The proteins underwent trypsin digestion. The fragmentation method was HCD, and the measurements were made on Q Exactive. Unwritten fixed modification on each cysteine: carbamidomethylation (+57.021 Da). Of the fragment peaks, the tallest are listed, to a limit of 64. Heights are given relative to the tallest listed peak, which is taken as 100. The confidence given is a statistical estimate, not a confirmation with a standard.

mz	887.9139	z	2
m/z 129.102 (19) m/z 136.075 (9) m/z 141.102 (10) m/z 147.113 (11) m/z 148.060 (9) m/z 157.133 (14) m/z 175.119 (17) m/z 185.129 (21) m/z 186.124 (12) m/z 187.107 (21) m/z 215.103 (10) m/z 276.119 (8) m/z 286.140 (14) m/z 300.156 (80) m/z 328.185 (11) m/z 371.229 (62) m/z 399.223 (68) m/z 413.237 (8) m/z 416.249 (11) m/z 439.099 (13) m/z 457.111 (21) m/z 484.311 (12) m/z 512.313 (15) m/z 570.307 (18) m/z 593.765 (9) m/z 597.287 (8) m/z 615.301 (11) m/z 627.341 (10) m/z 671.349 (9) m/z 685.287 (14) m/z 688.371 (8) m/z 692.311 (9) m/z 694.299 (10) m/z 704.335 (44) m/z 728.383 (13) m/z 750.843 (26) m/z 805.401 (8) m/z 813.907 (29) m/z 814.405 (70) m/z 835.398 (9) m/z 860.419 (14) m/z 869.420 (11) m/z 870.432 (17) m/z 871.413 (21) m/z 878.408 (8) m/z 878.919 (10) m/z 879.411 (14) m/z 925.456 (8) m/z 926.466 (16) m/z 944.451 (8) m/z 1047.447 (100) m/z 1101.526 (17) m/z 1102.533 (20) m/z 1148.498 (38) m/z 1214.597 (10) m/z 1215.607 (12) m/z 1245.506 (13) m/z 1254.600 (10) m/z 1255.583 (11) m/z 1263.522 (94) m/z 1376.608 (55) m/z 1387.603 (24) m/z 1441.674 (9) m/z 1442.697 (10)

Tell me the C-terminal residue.
Residue: lysine (K).

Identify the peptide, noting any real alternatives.
LADVIDTPEESDEVDK
Posterior probability: 0.99
Runners-up: none

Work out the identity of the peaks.
129.102 (y1-H2O), 147.113 (y1), 157.133 (a2), 185.129 (b2), 187.107 (int. DV-CO), 215.103 (int. DV), 286.140 (int. ADV), 300.156 (b3), 328.185 (int. DVI), 371.229 (a4), 399.223 (b4), 484.311 (a5), 512.313 (b5), 627.341 (b6), 692.311 (y6), 728.383 (b7), 878.919 (precursor-H2O²⁺), 879.411 (precursor-NH3²⁺), 1047.447 (y9), 1148.498 (y10), 1245.506 (y11-H2O), 1263.522 (y11), 1376.608 (y12)